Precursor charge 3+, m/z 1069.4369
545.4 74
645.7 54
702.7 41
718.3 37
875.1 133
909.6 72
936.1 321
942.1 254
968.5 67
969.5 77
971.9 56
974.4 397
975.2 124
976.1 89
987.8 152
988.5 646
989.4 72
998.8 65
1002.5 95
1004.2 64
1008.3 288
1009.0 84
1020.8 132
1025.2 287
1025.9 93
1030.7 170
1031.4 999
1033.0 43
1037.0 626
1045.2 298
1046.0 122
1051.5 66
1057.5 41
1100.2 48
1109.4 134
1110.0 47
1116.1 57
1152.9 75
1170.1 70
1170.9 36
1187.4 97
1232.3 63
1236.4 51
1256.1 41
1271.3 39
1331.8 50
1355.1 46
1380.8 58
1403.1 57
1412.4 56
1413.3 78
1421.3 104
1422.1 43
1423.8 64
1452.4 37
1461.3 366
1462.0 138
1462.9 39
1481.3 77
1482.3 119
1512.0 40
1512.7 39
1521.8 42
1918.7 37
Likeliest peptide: ALTPDS[Phospho]AS[Phospho]SGANPESQEDAETPAKEDSDVK
Reliability: about even
Other contenders: ALTPDS[Phospho]ASS[Phospho]GANPESQEDAETPAKEDSDVK (less likely); ALT[Phospho]PDSAS[Phospho]SGANPESQEDAETPAKEDSDVK (less likely); ALT[Phospho]PDSASS[Phospho]GANPESQEDAETPAKEDSDVK (less likely)
Protein: Pleckstrin homology domain-containing family O member 2 (Plekho2, Q8K124)
Residues: 231-260
Taxon: Mus musculus
Measured neutral mass: 3205.289 Da
What each peak is for the leading candidate:
y13²⁺: 702.7
b7-H2O: 718.3
y16²⁺: 875.1
y26-H2O³⁺: 936.1
y26³⁺ or y27-H3PO4³⁺: 942.1
y27³⁺: 974.4
y18²⁺: 987.8
y9: 988.5
y9 M+1: 989.4
y28³⁺: 1008.3
p-H3PO4³⁺: 1037.0
y19²⁺: 1045.2
y21²⁺ or b22-H3PO4²⁺: 1109.4
y23-H3PO4²⁺: 1187.4
b12: 1232.3
y25²⁺: 1355.1
b27²⁺: 1423.8
y27²⁺: 1461.3
b28²⁺: 1481.3
b29-H2O²⁺: 1521.8

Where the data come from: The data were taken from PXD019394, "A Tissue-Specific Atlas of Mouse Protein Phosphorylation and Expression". Derived from Mus musculus. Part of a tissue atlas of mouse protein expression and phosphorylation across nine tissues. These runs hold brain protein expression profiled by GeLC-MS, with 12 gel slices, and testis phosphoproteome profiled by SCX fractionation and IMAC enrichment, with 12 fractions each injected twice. Proteins were subjected to digestion with trypsin. Run on LTQ Orbitrap, fragmented with CID. The fragment scans are low resolution (about ±0.5 m/z).